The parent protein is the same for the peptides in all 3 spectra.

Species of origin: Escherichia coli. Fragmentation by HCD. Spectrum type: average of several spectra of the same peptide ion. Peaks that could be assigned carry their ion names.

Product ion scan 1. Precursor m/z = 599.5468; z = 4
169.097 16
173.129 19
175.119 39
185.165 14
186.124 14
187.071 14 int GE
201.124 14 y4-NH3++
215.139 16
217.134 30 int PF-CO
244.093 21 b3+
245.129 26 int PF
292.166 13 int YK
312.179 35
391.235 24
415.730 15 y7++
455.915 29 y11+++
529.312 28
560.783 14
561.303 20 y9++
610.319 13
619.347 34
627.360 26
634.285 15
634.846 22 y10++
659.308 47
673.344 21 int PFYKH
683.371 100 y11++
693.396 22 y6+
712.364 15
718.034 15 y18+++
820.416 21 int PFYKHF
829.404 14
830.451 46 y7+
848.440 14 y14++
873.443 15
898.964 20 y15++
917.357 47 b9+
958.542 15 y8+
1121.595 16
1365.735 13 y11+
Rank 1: GGEAFHTGC[+57.0215]IPFYKHFQTAVK - secure, 99%

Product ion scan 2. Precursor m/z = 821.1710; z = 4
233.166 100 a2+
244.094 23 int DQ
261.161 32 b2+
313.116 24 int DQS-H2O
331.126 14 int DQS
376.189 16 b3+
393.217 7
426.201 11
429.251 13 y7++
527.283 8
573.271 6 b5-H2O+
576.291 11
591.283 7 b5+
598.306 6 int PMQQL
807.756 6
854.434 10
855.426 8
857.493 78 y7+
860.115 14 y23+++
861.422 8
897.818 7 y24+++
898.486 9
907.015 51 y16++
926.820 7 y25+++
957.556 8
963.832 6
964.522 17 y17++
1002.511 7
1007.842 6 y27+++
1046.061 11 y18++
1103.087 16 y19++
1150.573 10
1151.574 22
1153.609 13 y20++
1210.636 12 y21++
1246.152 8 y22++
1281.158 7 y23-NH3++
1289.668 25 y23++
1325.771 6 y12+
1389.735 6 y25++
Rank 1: FIDQSISANTNYDPSRFPSGKVPMQQLLK - secure, 99%

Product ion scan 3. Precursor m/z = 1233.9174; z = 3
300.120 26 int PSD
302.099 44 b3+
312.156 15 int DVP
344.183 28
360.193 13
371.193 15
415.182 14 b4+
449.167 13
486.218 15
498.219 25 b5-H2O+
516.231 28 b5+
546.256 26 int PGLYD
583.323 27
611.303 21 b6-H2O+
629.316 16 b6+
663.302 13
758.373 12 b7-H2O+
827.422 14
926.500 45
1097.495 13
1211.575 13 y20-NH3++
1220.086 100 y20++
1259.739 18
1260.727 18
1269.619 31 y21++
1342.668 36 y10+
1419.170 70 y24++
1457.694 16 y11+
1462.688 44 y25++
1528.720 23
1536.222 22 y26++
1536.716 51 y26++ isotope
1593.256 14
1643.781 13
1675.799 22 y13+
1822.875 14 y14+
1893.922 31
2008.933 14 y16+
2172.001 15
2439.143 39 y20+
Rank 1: GEDITLFSPSDVPGLYDAFFADQEEFERLYTK - secure, 99%

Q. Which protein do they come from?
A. Ribonucleoside-diphosphate reductase 1 subunit alpha (nrdA, P00452).

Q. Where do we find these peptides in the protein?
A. GGEAFHTGCIPFYKHFQTAVK (270-290), GEDITLFSPSDVPGLYDAFFADQEEFERLYTK (350-381), FIDQSISANTNYDPSRFPSGKVPMQQLLK (688-716).

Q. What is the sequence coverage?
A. The peptides cover 82 of the 761 residues, i.e. 11%.